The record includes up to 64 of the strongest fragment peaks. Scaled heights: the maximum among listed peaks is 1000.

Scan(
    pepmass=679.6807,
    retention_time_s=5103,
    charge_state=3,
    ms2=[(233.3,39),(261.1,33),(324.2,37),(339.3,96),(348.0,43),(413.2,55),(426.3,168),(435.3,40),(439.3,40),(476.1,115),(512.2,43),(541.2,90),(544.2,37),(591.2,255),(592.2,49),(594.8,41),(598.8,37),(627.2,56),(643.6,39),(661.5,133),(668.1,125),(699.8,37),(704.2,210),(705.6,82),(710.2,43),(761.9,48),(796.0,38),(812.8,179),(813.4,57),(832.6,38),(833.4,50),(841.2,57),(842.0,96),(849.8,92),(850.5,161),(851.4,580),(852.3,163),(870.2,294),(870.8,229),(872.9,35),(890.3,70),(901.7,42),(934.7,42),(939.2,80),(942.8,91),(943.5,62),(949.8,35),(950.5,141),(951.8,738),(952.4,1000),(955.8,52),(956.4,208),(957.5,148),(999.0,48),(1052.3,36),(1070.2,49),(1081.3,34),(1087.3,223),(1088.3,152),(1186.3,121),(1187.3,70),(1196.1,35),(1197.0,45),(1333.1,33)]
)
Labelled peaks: 952.4 y15²⁺; 851.4 y6; 870.2 y14²⁺; 591.2 y4; 1087.3 b9; 704.2 y5; 956.4 b8; 812.8 y13²⁺; 426.3 y6²⁺; 852.3 y6 iso1; 1088.3 b9 iso1; 957.5 b8 iso1; 950.5 y7; 1186.3 b10; 476.1 y3; 339.3 y2; 849.8 b14²⁺; 942.8 b15²⁺ or y15-H2O²⁺; 541.2 y8²⁺; 705.6 y11²⁺; 1187.3 b10 iso1; 627.2 b5; 413.2 b3; 833.4 y6-H2O; 592.2 y4 iso1; 710.2 b6-H2O; 512.2 b4; 598.8 y9²⁺; 544.2 b9²⁺; 1081.3 y8
Ranked matches:
* K[+6.0201]YDVDTLDMVFLDHWK[+6.0201] - 99%
Modifications: a heavy SILAC label on K1 and a heavy SILAC label on K16
Chemical formula: C82[13C]12H137N21O27S
Intensity explained: 64%
Protein's organism: Mus musculus
Measured neutral mass: 2036.020 Da
Stretches of unproven order: T6-L7, W15-K16

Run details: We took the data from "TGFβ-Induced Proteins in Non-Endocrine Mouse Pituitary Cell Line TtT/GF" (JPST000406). Sample origin: Mus musculus. Recorded for this sample: strain: TtT/GF; material: cultured cells; silac mix: vehicle (light) and SB431542 TGFβ receptor I inhibitor (heavy); fraction: fraction 4. Proteins were cut into peptides with trypsin. Acquired on LTQ Orbitrap. Fragment masses are of low resolution, good to about 0.5 m/z.